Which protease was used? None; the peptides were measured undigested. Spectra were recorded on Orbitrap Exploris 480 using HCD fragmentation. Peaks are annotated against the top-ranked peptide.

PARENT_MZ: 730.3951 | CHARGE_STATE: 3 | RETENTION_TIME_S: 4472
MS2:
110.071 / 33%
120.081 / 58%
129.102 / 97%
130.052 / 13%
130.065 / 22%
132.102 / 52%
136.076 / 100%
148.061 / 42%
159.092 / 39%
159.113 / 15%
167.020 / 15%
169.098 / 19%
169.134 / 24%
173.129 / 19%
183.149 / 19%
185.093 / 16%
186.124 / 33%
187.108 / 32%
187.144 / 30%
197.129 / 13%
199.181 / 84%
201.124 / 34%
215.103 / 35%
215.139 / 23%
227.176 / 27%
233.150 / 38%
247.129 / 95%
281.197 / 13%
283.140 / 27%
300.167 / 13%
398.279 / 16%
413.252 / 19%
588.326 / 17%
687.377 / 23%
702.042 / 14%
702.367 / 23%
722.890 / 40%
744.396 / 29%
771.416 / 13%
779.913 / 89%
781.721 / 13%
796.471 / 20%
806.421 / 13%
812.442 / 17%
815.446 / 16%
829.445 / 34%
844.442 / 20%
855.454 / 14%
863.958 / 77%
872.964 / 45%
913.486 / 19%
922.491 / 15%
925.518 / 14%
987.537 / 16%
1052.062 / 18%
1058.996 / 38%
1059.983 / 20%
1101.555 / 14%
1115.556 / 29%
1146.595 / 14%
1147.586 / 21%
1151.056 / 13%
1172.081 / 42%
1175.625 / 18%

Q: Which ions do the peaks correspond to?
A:
  132.10 y1 +L
  247.13 y2 +D
  300.17 b3 +NGK
  413.25 b4 +L
  702.37 b7 +TGM
  1175.63 b11
  588.33 b11 2+
  687.38 b13 2+ +PT
  722.89 b14 2+ +A
  779.91 b15 2+ +N
  829.45 b16 2+ +V
  872.96 b17 2+ +S
  922.49 b18 2+ +V
  283.14 b3-NH3
  863.96 b17-H2O 2+
  913.49 b18-H2O 2+
  120.08 immonium F

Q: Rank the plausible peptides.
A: NGKLTGMAFRVPTANVSVVDL
Assignment confidence: very strong